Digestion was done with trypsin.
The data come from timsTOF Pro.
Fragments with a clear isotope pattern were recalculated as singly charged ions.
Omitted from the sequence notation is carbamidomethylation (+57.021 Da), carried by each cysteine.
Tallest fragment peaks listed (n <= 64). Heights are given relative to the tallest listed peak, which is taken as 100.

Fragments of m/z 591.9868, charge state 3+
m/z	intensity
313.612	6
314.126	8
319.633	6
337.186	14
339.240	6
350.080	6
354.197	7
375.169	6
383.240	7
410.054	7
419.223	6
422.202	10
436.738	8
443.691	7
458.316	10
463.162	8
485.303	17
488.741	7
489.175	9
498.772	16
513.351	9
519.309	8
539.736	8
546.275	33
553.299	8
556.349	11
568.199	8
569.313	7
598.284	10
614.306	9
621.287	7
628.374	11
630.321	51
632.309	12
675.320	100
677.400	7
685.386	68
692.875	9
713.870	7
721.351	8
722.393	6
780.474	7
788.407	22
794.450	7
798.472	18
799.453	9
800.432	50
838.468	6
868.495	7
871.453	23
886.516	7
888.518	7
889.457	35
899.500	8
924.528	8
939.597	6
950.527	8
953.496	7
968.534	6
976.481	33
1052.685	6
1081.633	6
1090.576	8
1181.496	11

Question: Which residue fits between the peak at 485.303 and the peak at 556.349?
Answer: A residue mass of 71.037, that of alanine (A), matches the observed gap of 71.046.

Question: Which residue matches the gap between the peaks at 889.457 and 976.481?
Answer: The residue mass of serine (S) is 87.032, which matches the gap of 87.024.

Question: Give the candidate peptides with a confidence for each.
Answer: KGSLVAELSTIEFSHR
Confidence in the match: 99%
Also possible: none close

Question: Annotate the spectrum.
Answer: y5+ 675.320 | b7+ 685.386 | b15++ 800.432 | y7+ 889.457 | y4+ 546.275 | y8+ 976.481 | y7-H2O+ 871.453 | y6+ 788.407 | b8+ 798.472 | b5+ 485.303 | b6+ 556.349 | y8++ 488.741 | b9-NH3+ 868.495 | b8-H2O+ 780.474 | b11-H2O+ 1081.633 | b10-H2O+ 968.534

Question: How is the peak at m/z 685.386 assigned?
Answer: m/z 685.386 is identified as b7+, representing the first 7 residues (KGSLVAE), charge 1+.

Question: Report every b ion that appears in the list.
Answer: b5, b6, b7, b8 and b15.